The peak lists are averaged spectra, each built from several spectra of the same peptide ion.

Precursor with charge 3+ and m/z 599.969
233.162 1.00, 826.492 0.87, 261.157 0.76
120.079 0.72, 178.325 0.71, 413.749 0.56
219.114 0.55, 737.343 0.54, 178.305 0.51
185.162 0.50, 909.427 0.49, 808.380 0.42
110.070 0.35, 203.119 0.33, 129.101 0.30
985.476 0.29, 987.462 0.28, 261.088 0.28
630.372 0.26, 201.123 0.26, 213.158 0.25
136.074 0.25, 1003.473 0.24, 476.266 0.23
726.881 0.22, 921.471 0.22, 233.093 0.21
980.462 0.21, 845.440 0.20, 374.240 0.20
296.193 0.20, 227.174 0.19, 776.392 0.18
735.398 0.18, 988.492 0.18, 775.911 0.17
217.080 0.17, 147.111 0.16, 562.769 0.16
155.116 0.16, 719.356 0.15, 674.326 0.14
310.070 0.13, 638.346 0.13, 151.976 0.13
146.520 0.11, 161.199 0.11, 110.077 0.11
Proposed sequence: FLIVTDEATANM(ox)LTDK (99%)
PTMs: oxidation on M12
Theoretical neutral mass: 1796.8866 Da
Backbone bonds with an ion: 8 of 15
Protein: tRNA-modifying protein YgfZ (ygfZ, P0ADE8)
Position in protein: 161-176
Protein's organism: Escherichia coli
Peak labels:
y1: 147.111
y4: 476.266
y6: 737.343
y7: 808.380
y8: 909.427
y9: 980.462
b2: 261.157
b3: 374.240
y1-H2O: 129.101
a2: 233.162
immonium F: 120.079

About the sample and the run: In terms of species, the sample is from Escherichia coli. Fragmentation type: HCD.